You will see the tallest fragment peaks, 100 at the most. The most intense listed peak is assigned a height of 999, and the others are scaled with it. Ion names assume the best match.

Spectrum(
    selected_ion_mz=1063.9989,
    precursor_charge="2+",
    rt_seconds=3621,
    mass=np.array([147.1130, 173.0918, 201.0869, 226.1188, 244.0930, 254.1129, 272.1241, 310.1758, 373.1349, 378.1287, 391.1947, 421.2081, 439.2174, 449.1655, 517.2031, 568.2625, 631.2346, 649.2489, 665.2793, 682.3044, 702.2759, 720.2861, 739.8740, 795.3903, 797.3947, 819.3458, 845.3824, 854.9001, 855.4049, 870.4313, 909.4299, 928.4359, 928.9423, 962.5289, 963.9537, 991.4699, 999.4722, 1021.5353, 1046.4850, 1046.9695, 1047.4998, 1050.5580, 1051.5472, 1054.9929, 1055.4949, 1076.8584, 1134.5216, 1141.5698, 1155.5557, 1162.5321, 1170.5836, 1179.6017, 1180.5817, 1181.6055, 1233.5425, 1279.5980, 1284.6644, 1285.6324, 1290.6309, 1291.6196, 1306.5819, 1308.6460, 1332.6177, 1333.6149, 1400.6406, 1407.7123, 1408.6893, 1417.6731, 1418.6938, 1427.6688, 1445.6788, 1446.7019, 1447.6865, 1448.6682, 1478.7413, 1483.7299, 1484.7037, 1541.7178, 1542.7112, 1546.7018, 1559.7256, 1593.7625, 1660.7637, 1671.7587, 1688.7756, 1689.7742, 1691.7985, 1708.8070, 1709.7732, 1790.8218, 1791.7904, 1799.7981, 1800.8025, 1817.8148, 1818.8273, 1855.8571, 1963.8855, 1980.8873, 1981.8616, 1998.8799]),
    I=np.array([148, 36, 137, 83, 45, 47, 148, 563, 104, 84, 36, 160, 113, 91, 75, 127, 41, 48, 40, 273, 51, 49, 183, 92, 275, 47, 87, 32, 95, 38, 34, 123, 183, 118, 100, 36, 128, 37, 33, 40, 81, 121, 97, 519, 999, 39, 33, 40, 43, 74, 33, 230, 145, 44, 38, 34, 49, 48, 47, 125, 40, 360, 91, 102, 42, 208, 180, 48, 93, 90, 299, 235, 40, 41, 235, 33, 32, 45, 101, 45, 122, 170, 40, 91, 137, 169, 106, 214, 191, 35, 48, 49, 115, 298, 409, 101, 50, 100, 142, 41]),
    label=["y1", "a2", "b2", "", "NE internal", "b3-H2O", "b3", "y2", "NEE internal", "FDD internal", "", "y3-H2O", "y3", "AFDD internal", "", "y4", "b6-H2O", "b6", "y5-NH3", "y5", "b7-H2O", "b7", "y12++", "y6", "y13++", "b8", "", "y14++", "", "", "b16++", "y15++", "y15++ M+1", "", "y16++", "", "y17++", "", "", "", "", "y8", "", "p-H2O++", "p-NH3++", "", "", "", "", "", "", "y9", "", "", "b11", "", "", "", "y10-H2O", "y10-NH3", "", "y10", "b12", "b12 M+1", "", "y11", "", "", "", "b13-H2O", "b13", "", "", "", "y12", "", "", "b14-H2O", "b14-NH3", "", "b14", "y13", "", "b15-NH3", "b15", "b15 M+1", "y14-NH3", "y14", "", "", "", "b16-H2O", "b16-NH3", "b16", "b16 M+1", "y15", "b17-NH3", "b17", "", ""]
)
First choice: EAAFDDAVEERVINEEYK (confidence 99%)
Modified residues: none | Monoisotopic mass: 2125.9804 Da | Precursor mass error: +1.3 ppm | Explained intensity: 77% | Cleavages seen: 17 of 17 | From protein: Histone-binding protein RBBP4 (RBBP4, Q09028) | Protein positions: 5-22

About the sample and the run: The specimen is from Homo sapiens. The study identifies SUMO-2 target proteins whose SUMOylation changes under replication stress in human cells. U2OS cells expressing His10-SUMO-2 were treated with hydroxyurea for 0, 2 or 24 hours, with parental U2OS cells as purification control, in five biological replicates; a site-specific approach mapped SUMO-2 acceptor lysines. Recorded for this sample: strain: U2OS; treatment: hydroxyurea; time: 24 h; extract: His10-SUMO-2 conjugate purification (denaturing). Protein digestion was performed with trypsin. Tandem mass spectra were obtained by HCD.